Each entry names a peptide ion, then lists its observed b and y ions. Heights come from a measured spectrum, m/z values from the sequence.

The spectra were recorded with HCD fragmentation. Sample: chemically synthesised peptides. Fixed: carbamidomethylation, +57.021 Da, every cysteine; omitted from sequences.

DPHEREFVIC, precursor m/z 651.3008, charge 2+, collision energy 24
moz=179.05 abundance=32.5 assignment=y1+
moz=213.09 abundance=0.8 assignment=b2+
moz=292.13 abundance=22.7 assignment=y2+
moz=350.15 abundance=2.0 assignment=b3+
moz=382.67 abundance=0.2 assignment=b6++
moz=391.20 abundance=2.2 assignment=y3+
moz=456.20 abundance=2.3 assignment=b7++
moz=479.19 abundance=0.9 assignment=b4+
moz=505.74 abundance=20.0 assignment=b8++
moz=538.27 abundance=0.9 assignment=y4+
moz=545.26 abundance=68.8 assignment=y8++
moz=562.28 abundance=17.9 assignment=b9++
moz=593.79 abundance=100.0 assignment=y9++
moz=635.29 abundance=0.6 assignment=b5+
moz=667.31 abundance=0.3 assignment=y5+
moz=764.33 abundance=0.8 assignment=b6+
moz=823.41 abundance=2.0 assignment=y6+
moz=952.46 abundance=3.8 assignment=y7+
moz=1010.47 abundance=14.2 assignment=b8+
moz=1089.51 abundance=1.8 assignment=y8+
moz=1123.55 abundance=9.1 assignment=b9+

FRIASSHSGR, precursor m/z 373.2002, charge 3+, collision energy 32
moz=175.12 abundance=98.2 assignment=y1+
moz=228.62 abundance=24.2 assignment=y4++
moz=232.14 abundance=15.1 assignment=y2+
moz=272.14 abundance=5.9 assignment=y5++
moz=304.18 abundance=21.0 assignment=b2+
moz=319.17 abundance=100.0 assignment=y3+
moz=351.17 abundance=4.2 assignment=y7++
moz=417.26 abundance=9.2 assignment=b3+
moz=456.23 abundance=19.2 assignment=y4+
moz=472.24 abundance=6.1 assignment=b9++
moz=488.30 abundance=9.6 assignment=b4+
moz=543.26 abundance=6.0 assignment=y5+
moz=575.33 abundance=14.0 assignment=b5+
moz=630.30 abundance=5.5 assignment=y6+
moz=662.36 abundance=16.3 assignment=b6+

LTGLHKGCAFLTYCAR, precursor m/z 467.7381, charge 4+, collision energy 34
moz=175.12 abundance=41.3 assignment=y1+
moz=203.60 abundance=3.6 assignment=y3++
moz=215.14 abundance=23.2 assignment=b2+
moz=246.16 abundance=24.2 assignment=y2+
moz=272.16 abundance=2.5 assignment=b3+
moz=285.13 abundance=8.7 assignment=y4++
moz=335.65 abundance=1.9 assignment=y5++
moz=406.19 abundance=100.0 assignment=y3+
moz=469.75 abundance=5.8 assignment=b9++
moz=543.28 abundance=18.1 assignment=b10++
moz=569.25 abundance=80.9 assignment=y4+
moz=599.82 abundance=3.5 assignment=b11++
moz=670.30 abundance=48.0 assignment=y5+
moz=783.38 abundance=8.9 assignment=y6+
moz=867.45 abundance=2.7 assignment=b8+
moz=938.49 abundance=5.7 assignment=b9+
moz=1085.56 abundance=6.1 assignment=b10+

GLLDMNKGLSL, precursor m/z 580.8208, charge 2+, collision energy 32
moz=132.10 abundance=33.7 assignment=y1+
moz=171.11 abundance=54.7 assignment=b2+
moz=219.13 abundance=74.9 assignment=y2+
moz=284.20 abundance=14.3 assignment=b3+
moz=332.22 abundance=1.3 assignment=y3+
moz=381.71 abundance=1.3 assignment=y7++
moz=399.22 abundance=12.5 assignment=b4+
moz=495.77 abundance=3.7 assignment=y9++
moz=515.27 abundance=1.3 assignment=b10++
moz=517.33 abundance=21.9 assignment=y5+
moz=530.26 abundance=2.6 assignment=b5+
moz=631.38 abundance=28.2 assignment=y6+
moz=644.31 abundance=3.3 assignment=b6+
moz=762.42 abundance=51.7 assignment=y7+
moz=772.40 abundance=24.6 assignment=b7+
moz=829.42 abundance=21.5 assignment=b8+
moz=877.44 abundance=100.0 assignment=y8+
moz=942.51 abundance=29.4 assignment=b9+
moz=990.53 abundance=41.2 assignment=y9+
moz=1029.54 abundance=7.4 assignment=b10+

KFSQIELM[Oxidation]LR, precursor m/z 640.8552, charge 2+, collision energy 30
moz=175.12 abundance=14.9 assignment=y1+
moz=276.17 abundance=37.3 assignment=b2+
moz=288.20 abundance=6.1 assignment=y2+
moz=363.20 abundance=8.7 assignment=b3+
moz=435.24 abundance=7.8 assignment=y3+
moz=459.76 abundance=1.3 assignment=y7++
moz=491.26 abundance=5.1 assignment=b4+
moz=503.27 abundance=2.6 assignment=y8++
moz=548.32 abundance=21.1 assignment=y4+
moz=576.81 abundance=3.4 assignment=y9++
moz=604.35 abundance=11.5 assignment=b5+
moz=677.37 abundance=50.2 assignment=y5+
moz=733.39 abundance=7.2 assignment=b6+
moz=790.45 abundance=41.2 assignment=y6+
moz=846.47 abundance=3.5 assignment=b7+
moz=918.51 abundance=18.7 assignment=y7+
moz=993.51 abundance=2.8 assignment=b8+
moz=1005.54 abundance=100.0 assignment=y8+
moz=1106.59 abundance=2.7 assignment=b9+
moz=1152.61 abundance=50.2 assignment=y9+